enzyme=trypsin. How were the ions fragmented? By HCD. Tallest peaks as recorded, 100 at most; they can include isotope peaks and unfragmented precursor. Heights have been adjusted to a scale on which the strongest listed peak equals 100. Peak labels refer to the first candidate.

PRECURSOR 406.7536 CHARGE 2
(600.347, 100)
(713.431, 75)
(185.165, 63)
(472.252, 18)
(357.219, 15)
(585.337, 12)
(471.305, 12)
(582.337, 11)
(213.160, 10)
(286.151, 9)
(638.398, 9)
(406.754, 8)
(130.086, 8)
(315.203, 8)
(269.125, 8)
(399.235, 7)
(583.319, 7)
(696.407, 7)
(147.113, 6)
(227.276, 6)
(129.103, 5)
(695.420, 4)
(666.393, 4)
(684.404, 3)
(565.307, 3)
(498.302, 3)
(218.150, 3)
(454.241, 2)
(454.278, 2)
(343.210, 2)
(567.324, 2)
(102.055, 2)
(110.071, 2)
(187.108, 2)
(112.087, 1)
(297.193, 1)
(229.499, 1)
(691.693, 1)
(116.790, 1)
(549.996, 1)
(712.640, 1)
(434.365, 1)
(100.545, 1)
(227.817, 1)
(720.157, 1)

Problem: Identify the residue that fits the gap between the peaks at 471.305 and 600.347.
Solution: Gap 129.042: glutamate (E), residue mass 129.043.

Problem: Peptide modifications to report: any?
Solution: Modifications to report: none.

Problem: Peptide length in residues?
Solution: 7 residues.

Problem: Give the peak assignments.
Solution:
mz,ion
147.113,y(1)
218.150,y(2)
315.203,y(3)
471.305,y(4)
600.347,y(5)
713.431,y(6)
357.219,y(6)++
213.160,b(2)
498.302,b(4)
666.393,b(6)
129.103,y(1)-H2O
130.086,y(1)-NH3
297.193,y(3)-H2O
454.278,y(4)-NH3
582.337,y(5)-H2O
583.319,y(5)-NH3
695.420,y(6)-H2O
696.407,y(6)-NH3
185.165,a(2)
638.398,a(6)
406.754,prec++
286.151,internal ER
399.235,internal IER
454.241,internal ERPA
102.055,immonium E
112.087,immonium R-NH3

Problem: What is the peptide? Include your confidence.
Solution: VIERPAK
ID confidence: 99%